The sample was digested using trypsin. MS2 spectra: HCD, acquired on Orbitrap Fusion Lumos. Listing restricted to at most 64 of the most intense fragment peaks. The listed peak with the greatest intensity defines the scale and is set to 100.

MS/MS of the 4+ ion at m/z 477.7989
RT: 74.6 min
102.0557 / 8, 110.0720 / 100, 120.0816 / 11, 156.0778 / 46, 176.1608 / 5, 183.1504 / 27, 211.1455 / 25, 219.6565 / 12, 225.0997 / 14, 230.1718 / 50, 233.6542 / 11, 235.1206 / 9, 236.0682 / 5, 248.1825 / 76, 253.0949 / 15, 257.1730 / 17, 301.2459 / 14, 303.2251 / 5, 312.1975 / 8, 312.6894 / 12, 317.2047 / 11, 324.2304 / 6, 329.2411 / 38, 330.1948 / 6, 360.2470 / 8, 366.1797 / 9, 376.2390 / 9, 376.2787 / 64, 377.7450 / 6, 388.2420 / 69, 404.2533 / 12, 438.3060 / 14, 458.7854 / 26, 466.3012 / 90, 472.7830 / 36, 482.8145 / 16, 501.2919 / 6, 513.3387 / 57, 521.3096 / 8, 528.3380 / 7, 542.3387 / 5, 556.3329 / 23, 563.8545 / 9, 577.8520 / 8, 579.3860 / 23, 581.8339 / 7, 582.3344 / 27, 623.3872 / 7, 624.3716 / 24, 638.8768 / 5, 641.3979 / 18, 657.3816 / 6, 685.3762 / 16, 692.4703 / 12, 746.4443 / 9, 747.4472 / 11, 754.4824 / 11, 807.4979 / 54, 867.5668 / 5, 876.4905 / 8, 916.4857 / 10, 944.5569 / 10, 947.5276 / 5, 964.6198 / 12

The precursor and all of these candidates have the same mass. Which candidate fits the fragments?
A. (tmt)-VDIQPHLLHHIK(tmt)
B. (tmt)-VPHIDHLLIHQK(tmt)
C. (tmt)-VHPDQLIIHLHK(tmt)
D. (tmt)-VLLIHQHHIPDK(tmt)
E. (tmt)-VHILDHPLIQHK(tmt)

The answer is (tmt)-VHILDHPLIQHK(tmt), option E.

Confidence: very high, 99%
Peak identities:
m/z 110.07: imm H
m/z 183.15: internal-PL-CO
m/z 211.15: internal-PL
m/z 225.10: internal-DH-CO
m/z 230.17: cleaved tag
m/z 233.65: b2++
m/z 235.12: internal-HP
m/z 253.09: internal-DH
m/z 257.17: y2++
m/z 301.25: a1
m/z 312.69: y3-NH3++
m/z 324.23: internal-PLI
m/z 329.24: b1
m/z 366.18: internal-LDH
m/z 376.28: y1
m/z 377.75: y4++
m/z 404.25: b5++
m/z 438.31: a2
m/z 466.30: b2
m/z 472.78: b6++
m/z 482.81: y6++
m/z 513.34: y2
m/z 521.31: b7++
m/z 577.85: b8++
m/z 579.39: b3
m/z 623.39: y3-H2O
m/z 624.37: y3-NH3
m/z 641.40: y3
m/z 692.47: b4
m/z 754.48: y4
m/z 807.50: b5
m/z 867.57: y5
m/z 944.56: b6
m/z 964.62: y6